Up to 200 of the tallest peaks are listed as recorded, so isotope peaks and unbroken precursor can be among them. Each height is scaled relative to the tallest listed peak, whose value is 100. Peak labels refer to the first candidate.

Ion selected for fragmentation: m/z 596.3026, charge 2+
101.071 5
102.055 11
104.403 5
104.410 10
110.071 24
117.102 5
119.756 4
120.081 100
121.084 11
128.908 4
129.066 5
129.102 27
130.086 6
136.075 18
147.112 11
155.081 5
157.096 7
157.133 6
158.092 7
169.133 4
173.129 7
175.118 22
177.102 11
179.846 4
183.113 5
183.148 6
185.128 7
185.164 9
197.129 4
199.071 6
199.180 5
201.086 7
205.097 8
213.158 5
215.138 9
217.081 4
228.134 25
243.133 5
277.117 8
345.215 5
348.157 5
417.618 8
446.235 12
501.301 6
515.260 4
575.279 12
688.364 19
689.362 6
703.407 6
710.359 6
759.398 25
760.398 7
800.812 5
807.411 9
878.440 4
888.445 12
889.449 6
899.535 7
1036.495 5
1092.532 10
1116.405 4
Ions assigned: 175.118 = y1 +R; 446.235 = y4 +AAE; 575.279 = y5 +E; 688.364 = y6 +I; 759.398 = y7 +A; 1092.532 = y10 +GFE; 157.096 = b2 +VG; 888.445 = b9; 158.092 = y1-NH3; 129.102 = a2; 157.133 = AI-CO internal; 177.102 = GF-CO internal; 185.128 = AI internal; 201.086 = EA internal; 205.097 = GF internal; 215.138 = IE-CO internal; 243.133 = IE internal; 277.117 = FE internal; 348.157 = FEA internal; 102.055 = immonium E; 120.081 = immonium F; 121.084 = immonium F M+1; 689.362 = y6 M+1; 760.398 = y7 M+1; 889.449 = b9 M+1
Candidate: VGFEAIEAAER
Estimated probability: 0.99
Other candidates: none
Molecular formula: C52H82N14O18 | Calculated mass: 1190.5932 Da | Precursor error: -2.1 ppm | Matched intensity: 58% | Backbone bonds with an ion: 8 of 10 | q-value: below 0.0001 | Residues the ladder does not order: F3-E4

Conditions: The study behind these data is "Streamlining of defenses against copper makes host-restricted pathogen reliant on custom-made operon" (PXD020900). The sample originates from Bordetella bronchiseptica. Proteins were digested with trypsin. Spectra were acquired on Q Exactive.